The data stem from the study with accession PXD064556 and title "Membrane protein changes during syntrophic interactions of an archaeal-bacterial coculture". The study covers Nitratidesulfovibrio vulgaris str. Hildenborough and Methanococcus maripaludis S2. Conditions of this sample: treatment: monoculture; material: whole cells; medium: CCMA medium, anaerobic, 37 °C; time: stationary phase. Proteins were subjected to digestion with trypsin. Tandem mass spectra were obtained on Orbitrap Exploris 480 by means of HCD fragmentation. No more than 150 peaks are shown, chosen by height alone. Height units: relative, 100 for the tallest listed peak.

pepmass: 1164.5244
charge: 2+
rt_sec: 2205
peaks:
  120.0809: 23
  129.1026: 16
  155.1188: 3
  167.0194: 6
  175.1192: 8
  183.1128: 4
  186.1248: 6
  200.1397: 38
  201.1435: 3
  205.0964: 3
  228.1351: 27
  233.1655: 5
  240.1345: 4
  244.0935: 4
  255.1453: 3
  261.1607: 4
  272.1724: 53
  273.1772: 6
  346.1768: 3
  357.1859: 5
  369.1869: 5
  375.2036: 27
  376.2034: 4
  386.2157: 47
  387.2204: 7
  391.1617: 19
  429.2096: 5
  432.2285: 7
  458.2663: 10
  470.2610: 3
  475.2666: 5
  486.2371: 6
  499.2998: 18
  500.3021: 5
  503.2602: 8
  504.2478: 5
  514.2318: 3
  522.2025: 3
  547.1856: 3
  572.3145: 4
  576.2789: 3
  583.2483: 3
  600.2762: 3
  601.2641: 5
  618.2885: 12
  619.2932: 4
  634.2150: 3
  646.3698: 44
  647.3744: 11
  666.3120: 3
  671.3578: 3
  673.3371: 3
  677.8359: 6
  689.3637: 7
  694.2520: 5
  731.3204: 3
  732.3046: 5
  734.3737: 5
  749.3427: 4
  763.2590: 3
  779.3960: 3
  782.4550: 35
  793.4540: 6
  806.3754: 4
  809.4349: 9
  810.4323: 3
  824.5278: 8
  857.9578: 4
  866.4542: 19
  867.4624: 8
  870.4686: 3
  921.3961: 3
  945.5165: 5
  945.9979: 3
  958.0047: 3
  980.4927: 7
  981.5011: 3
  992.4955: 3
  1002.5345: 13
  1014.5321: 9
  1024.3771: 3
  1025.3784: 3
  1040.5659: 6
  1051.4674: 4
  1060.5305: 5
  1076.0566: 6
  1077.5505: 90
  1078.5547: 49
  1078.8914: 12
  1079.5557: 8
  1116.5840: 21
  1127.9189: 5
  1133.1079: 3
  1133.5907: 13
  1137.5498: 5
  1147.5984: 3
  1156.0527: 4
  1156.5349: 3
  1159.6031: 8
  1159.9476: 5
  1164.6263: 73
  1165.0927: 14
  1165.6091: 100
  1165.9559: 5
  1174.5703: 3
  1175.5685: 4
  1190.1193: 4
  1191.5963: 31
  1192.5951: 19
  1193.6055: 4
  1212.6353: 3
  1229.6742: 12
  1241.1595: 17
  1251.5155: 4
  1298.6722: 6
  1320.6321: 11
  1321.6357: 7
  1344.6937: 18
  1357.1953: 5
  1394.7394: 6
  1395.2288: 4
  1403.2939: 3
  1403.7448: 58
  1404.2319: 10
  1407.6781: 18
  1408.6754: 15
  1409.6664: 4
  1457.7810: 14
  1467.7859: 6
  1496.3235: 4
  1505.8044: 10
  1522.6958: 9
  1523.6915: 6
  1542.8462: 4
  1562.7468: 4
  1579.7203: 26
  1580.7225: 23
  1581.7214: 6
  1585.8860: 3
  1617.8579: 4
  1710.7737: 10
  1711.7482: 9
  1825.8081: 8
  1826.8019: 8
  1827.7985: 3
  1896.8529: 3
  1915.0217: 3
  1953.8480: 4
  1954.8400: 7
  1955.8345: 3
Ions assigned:
120.0809 → immonium F
175.1192 → y1+
200.1397 → a2+
201.1435 → a2+ 13C
205.0964 → internal FG
228.1351 → b2+
244.0935 → internal EN
255.1453 → y2-NH3+
272.1724 → y2+
273.1772 → y2+ 13C
369.1869 → y3-NH3+
375.2036 → b3+
376.2034 → b3+ 13C
386.2157 → y3+
387.2204 → y3+ 13C
391.1617 → internal FGAD
432.2285 → b4+
475.2666 → a5+
486.2371 → b5-NH3+
499.2998 → y4+
500.3021 → y4+ 13C
503.2602 → b5+
600.2762 → b6-H2O+
601.2641 → b6-NH3+
618.2885 → b6+
619.2932 → b6+ 13C
646.3698 → y5+
647.3744 → y5+ 13C
731.3204 → b7-H2O+
732.3046 → b7-NH3+
809.4349 → y6+
810.4323 → y6+ 13C
866.4542 → y7+
867.4624 → y7+ 13C
980.4927 → y8+
981.5011 → y8+ 13C
1060.5305 → y9-NH3+
1077.5505 → y9+
1078.5547 → y9+ 13C
1079.5557 → y9+ 13C2
1174.5703 → y10-NH3+
1175.5685 → y10-NH3+ 13C
1191.5963 → y10+
1192.5951 → y10+ 13C
1193.6055 → y10+ 13C2
1320.6321 → y11+
1321.6357 → y11+ 13C
1407.6781 → y12+
1408.6754 → y12+ 13C
1522.6958 → y13+
1523.6915 → y13+ 13C
1579.7203 → y14+
1580.7225 → y14+ 13C
1581.7214 → y14+ 13C2
1710.7737 → y15+
1953.8480 → y18+
1954.8400 → y18+ 13C
1955.8345 → y18+ 13C2
Ranked matches:
1. NLFGADMGDSENPNGYFINPR (confidence 99%)
Monoisotopic mass: 2327.0277 Da | Precursor mass error: +2.8 ppm | Share of listed intensity explained: 51% | Source protein: ATP/GTP-binding site motif A (P-loop) (MMP0755, Q6LZ74) | Location: 559-579 | Precursor neutral mass: 2327.034 Da
Likely also present: IFNGAGKPLDGGPEIIAEEKLDINGYPLNPVSR [z=3] - b2+ 261.1607, y5+ 572.3145, y7+ 782.4550, y8+ 945.5165, y9+ 1002.5345, y10+ 1116.5840, y11+ 1229.6742, y12+ 1344.6937, y13+ 1457.7810